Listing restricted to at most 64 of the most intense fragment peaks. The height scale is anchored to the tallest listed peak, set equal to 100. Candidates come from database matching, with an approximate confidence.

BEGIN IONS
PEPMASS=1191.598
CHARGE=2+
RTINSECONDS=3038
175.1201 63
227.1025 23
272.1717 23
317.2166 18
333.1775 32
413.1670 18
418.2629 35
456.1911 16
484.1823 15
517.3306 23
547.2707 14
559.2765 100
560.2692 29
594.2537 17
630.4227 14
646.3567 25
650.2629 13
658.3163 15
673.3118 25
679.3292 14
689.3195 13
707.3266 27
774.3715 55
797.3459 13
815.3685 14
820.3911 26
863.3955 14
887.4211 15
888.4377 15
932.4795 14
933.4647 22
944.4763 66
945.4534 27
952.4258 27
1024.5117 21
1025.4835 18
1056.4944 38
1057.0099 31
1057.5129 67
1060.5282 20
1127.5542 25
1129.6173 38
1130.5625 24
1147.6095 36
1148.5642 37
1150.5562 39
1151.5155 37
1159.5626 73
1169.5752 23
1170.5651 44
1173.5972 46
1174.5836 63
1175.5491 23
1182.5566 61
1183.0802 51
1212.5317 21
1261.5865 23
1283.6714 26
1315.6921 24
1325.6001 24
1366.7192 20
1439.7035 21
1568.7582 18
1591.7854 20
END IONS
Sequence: EEGWLAEHM(ox)LILGITNPEGEK
Conf.: 90%
Modified residues: oxidation on M9
Molecular formula: C105H164N26O35S
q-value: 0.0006
Measured neutral mass: 2381.181 Da
Stretches of unproven order: E1-E7, M9-L10, G13-I14, P17-E18, G19-K21
Ion assignments:
y3 333.1775
PEGE internal 413.1670
b4-H2O 484.1823
y5 559.2765
y6 673.3118
y7 774.3715
b7-H2O 797.3459
b7 815.3685
y17-NH3++ 932.4795
y9 944.4763
b8 952.4258
b18++ 1025.4835
parent-NH3++ 1183.0802
b10 1212.5317
b11 1325.6001

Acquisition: The sample was obtained from Homo sapiens. Sample conditions: material: kidney biopsy, formalin-fixed paraffin-embedded; clinical group: focal segmental glomerulosclerosis (children). The proteins were cleaved with trypsin. The spectra come from Q Exactive HF, and fragmentation was by HCD.